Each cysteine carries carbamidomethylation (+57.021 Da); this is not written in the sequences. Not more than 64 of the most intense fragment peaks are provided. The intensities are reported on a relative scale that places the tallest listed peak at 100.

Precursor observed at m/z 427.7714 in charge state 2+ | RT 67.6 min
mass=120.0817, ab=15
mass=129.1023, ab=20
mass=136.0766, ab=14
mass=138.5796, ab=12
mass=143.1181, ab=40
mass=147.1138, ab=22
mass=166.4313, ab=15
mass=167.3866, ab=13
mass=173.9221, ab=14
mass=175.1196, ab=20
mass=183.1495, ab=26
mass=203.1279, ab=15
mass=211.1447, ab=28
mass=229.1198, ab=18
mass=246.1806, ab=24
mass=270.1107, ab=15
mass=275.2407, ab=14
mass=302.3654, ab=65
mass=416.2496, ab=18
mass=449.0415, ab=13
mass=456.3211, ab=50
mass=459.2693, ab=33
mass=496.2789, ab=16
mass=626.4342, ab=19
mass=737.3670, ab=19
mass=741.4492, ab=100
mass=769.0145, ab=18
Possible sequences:
  LN[Deamidated]GLPIVK | 99%
Elemental formula: C40H71N9O11
Monoisotopic mass: 853.5273 Da
Precursor mass error: +1.1 ppm
Share of listed intensity explained: 40%
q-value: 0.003
Source protein: Uncharacterized mitochondrial membrane protein FMP10 (FMP10, P40098)
Protein positions: 81-88
Organism: Saccharomyces cerevisiae
Neutral mass: 853.528 Da
Order not fixed by the main ion series: G3-L4
Ion assignments: 129.1023 y1-H2O, 147.1138 y1, 229.1198 b2, 246.1806 y2, 456.3211 y4, 496.2789 b5, 626.4342 y6, 741.4492 y7

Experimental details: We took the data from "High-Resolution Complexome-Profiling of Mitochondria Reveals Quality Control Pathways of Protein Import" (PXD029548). The sample is from Saccharomyces cerevisiae. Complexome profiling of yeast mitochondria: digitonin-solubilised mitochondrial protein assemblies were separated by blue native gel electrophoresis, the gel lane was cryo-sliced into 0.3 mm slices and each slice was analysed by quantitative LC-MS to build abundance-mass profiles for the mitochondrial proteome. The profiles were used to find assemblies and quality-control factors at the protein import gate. Conditions of this sample: material: isolated mitochondria; extract: digitonin-solubilised protein complexes, blue native gel slice; fraction: gel slice 113. The enzyme used for digestion was trypsin. Mass spectrometer: Orbitrap Exploris 480.